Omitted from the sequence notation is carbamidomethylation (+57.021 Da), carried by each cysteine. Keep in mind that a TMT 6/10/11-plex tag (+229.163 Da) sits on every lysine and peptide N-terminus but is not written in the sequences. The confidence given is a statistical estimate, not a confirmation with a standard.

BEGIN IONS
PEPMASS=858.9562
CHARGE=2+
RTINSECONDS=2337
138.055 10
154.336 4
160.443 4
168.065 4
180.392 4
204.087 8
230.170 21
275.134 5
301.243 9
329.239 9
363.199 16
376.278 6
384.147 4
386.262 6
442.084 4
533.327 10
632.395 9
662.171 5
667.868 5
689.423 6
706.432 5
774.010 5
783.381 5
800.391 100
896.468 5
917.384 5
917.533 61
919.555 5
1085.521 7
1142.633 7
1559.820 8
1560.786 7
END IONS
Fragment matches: intact tag = 230.170, a1 = 301.243, b1 = 329.239, y3 = 363.199, b2 = 386.262, b3 = 533.327, b4 = 632.395, b5 = 689.423, y8 = 800.391, b7 = 917.533, y11 = 1085.521, b10 = 1142.633
Peptide candidates: {"VGFVGLDPGAPDSTR": "99%"}
Monoisotopic mass: 1715.9045 Da
Precursor error: -3.9 ppm
Intensity explained: 71%
Protein: Potassium voltage-gated channel subfamily KQT member 2 (Kcnq2, Q9Z351)
Protein's organism: Mus musculus

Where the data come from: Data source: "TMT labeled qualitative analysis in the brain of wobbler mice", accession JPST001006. organism=Mus musculus. Recorded for this sample: material: brain; tmt mix: wobbler and wild type; fraction: 12. Proteins were cut into peptides with trypsin. Spectra from Q Exactive.